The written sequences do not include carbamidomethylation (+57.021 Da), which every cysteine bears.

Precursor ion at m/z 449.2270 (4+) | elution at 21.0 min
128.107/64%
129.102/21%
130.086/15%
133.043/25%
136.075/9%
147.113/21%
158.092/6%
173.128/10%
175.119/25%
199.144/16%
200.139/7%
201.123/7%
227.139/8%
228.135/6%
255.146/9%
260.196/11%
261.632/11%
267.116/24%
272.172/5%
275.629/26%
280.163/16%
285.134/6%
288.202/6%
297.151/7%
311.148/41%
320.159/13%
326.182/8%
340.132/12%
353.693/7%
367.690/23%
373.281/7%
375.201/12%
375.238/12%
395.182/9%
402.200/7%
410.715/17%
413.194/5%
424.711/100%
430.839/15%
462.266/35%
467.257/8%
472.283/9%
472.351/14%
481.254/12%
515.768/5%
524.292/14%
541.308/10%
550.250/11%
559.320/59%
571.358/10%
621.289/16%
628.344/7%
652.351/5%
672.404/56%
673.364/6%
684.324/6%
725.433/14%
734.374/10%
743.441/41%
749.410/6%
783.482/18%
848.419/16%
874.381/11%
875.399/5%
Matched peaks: y1 +R at 175.119, y2 +L at 288.202, y3 +S at 375.238, y4 +S at 462.266, y5 +P at 559.320, y5++ at 280.163, y6 +N at 673.364, b2 +HF at 285.134, b3 +Q at 413.194, b4 +H at 550.250, b4++ at 275.629, b5 +A at 621.289, b5++ at 311.148, b6 +L at 734.374, b6++ at 367.690, b7 +N at 848.419, b7++ at 424.711, b8++ +I at 481.254, y1-NH3 at 158.092, y5-H2O at 541.308, b3-H2O at 395.182, b4-NH3++ at 267.116, internal SL-CO at 173.128, internal LN-CO at 200.139, internal SL at 201.123, internal LN at 228.135, immonium C(cam) at 133.043
Interpretation: HFQHALNICNPSSLR
Match confidence: 0.99
Molecular formula: C77H120N26O22S
Precursor error: -0.1 ppm
Intensity explained: 50%
Bonds covered: 13 of 14
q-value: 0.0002
Observed mass: 1792.879 Da
Residues the ladder does not order: H1-F2

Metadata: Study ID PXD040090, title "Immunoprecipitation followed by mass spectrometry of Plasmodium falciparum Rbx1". organism=Plasmodium falciparum 3D7. Conditions of this sample: genotype: episomal PfRbx1-myc expression; treatment: Myc-Trap immunoprecipitation; extract: anti-Myc immunoprecipitate eluate. Digestion: trypsin. How were the spectra acquired? On Q Exactive HF, using HCD.